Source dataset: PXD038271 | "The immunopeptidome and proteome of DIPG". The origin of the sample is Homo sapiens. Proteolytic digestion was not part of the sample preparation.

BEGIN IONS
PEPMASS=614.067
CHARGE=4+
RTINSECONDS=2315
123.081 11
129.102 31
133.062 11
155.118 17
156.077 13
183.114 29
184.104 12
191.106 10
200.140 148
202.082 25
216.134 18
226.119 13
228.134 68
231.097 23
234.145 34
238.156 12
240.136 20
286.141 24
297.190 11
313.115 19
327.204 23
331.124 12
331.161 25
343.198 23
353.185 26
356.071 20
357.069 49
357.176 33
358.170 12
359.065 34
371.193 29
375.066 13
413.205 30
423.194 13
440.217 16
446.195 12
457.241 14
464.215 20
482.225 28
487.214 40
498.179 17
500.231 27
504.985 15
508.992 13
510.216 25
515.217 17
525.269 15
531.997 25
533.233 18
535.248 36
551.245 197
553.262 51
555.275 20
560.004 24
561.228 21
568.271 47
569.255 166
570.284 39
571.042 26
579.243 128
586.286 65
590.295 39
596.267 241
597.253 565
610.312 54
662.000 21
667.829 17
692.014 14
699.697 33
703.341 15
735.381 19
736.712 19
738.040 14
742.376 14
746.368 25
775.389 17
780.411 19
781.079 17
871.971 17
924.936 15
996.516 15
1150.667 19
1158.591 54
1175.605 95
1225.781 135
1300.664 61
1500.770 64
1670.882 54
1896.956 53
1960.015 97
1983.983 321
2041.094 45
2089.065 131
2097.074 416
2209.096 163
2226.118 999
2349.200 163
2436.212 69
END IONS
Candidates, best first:
* NLELSKFRMPQPSSGRESPRH, probability 0.99
Modified residues: none | Explained intensity: 40% | Bonds covered: 10 of 20 | Species: Homo sapiens | Precursor neutral mass: 2452.239 Da | Residues the ladder does not order: F7-M9, P12-R20
Peaks accounted for: 156.077 is y1, 200.140 is a2, 216.134 is internal-SK, 226.119 is internal-PQ, 228.134 is b2, 343.198 is b6(2+), 357.176 is b3, 413.205 is y11(3+), 555.275 is y10(2+), 590.295 is y15(3+), 662.000 is y17(3+), 667.829 is y12(2+), 699.697 is y18(3+), 780.411 is y20(3+), 1896.956 is y16, 1983.983 is y17, 2097.074 is y18, 2209.096 is y19-NH3, 2226.118 is y19